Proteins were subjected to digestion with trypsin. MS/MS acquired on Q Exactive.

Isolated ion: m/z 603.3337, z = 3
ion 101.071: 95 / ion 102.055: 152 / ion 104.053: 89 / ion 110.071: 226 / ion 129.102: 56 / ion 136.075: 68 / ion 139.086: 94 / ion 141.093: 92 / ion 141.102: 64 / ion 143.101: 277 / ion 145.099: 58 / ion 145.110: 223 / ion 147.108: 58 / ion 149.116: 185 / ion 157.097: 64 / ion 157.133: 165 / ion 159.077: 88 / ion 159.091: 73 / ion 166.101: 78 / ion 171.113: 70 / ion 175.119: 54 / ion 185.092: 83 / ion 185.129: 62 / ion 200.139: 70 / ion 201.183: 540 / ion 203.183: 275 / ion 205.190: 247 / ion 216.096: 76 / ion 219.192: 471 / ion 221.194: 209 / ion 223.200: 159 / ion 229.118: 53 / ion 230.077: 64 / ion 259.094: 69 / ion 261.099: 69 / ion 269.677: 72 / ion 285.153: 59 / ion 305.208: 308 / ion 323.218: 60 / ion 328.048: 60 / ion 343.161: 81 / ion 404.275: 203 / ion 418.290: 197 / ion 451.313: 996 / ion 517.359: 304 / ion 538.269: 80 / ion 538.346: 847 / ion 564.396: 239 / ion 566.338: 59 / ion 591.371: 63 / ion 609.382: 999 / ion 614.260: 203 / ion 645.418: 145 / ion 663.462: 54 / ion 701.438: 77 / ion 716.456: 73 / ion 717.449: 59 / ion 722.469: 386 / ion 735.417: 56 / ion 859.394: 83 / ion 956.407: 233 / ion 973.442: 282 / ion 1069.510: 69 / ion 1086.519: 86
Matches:
* IGNTGGMLDNILASK(+304.21) 0.99
Mods: an iTRAQ 8-plex tag on K15
Monoisotopic mass: 1806.9816 Da
Error: -1.3 ppm
Matched intensity: 48%
Bonds covered: 8 of 14
Observed mass: 1806.979 Da
Fragment assignments:
ion 101.071: 95 "?" / ion 102.055: 152 "?" / ion 104.053: 89 "Imm-M" / ion 110.071: 226 "?" / ion 129.102: 56 "?" / ion 136.075: 68 "?" / ion 139.086: 94 "?" / ion 141.093: 92 "?" / ion 141.102: 64 "?" / ion 143.101: 277 "?" / ion 145.099: 58 "?" / ion 145.110: 223 "?" / ion 147.108: 58 "?" / ion 149.116: 185 "?" / ion 157.097: 64 "?" / ion 157.133: 165 "int LA-CO" / ion 159.077: 88 "int TG" / ion 159.091: 73 "?" / ion 166.101: 78 "?" / ion 171.113: 70 "b2" / ion 175.119: 54 "?" / ion 185.092: 83 "?" / ion 185.129: 62 "int LA" / ion 200.139: 70 "?" / ion 201.183: 540 "?" / ion 203.183: 275 "?" / ion 205.190: 247 "?" / ion 216.096: 76 "int NT" / ion 219.192: 471 "?" / ion 221.194: 209 "?" / ion 223.200: 159 "?" / ion 229.118: 53 "int LD" / ion 230.077: 64 "int DN" / ion 259.094: 69 "?" / ion 261.099: 69 "?" / ion 269.677: 72 "y2^2" / ion 285.153: 59 "b3" / ion 305.208: 308 "tag ion" / ion 323.218: 60 "?" / ion 328.048: 60 "?" / ion 343.161: 81 "int LDN" / ion 404.275: 203 "?" / ion 418.290: 197 "?" / ion 451.313: 996 "y1" / ion 517.359: 304 "?" / ion 538.269: 80 "?" / ion 538.346: 847 "y2" / ion 564.396: 239 "?" / ion 566.338: 59 "?" / ion 591.371: 63 "y3-H2O" / ion 609.382: 999 "y3" / ion 614.260: 203 "b7-NH3" / ion 645.418: 145 "?" / ion 663.462: 54 "?" / ion 701.438: 77 "?" / ion 716.456: 73 "?" / ion 717.449: 59 "?" / ion 722.469: 386 "y4" / ion 735.417: 56 "?" / ion 859.394: 83 "b9" / ion 956.407: 233 "b10-NH3" / ion 973.442: 282 "b10" / ion 1069.510: 69 "?" / ion 1086.519: 86 "b11"